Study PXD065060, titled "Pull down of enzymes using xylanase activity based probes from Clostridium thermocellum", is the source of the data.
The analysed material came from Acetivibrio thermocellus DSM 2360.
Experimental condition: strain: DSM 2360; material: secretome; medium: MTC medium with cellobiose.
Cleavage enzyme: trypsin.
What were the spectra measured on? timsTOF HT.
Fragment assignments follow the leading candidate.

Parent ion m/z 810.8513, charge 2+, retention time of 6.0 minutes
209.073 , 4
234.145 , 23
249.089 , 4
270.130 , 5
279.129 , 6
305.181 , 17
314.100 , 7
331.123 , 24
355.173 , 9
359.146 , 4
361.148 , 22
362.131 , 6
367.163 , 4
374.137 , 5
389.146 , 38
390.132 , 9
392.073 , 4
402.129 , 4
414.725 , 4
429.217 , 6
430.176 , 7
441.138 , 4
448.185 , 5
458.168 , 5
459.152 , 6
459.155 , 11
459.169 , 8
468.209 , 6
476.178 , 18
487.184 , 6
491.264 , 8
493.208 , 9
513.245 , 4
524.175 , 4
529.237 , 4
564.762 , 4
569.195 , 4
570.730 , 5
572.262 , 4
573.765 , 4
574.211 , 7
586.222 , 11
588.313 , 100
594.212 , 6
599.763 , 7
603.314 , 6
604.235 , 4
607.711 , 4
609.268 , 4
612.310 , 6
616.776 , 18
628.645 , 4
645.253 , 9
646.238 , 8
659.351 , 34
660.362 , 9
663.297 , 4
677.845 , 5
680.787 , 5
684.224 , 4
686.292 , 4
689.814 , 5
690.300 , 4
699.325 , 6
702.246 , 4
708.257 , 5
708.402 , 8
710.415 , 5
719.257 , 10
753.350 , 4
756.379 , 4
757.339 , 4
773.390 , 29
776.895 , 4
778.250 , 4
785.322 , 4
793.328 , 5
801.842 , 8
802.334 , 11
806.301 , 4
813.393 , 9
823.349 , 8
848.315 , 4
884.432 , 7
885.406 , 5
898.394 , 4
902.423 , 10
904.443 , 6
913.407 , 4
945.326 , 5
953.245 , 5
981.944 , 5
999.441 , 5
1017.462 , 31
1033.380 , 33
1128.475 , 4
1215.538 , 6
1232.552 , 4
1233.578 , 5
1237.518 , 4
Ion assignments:
ion	m/z
y2	234.15
y3	305.18
y4	491.26
y5	588.31
y6	659.35
y7	773.39
y8	902.42
y9	1017.46
y11	1232.55
y11^2+	616.78
b3	389.15
b4	476.18
b5	604.24
b6	719.26
b7	848.32
b9	1033.38
y7-17	756.38
y8-18	884.43
y8-17	885.41
y9-18	999.44
y10-17	1128.48
y10-17^2+	564.76
y11-17	1215.54
b4-18	458.17
b4-17	459.15
b5-18	586.22
b6-17	702.25
b8-17	945.33
a3	361.15
a4	448.19
prec-18^2+	801.84
prec-17^2+	802.33
int(SQD)	331.12
int(APW)	355.17
Call: [Glu->pyro-Glu]-ENYSQDENAPWASK
ID confidence: 75%
Next best: none of these [25%]
Neutral mass: 1619.688 Da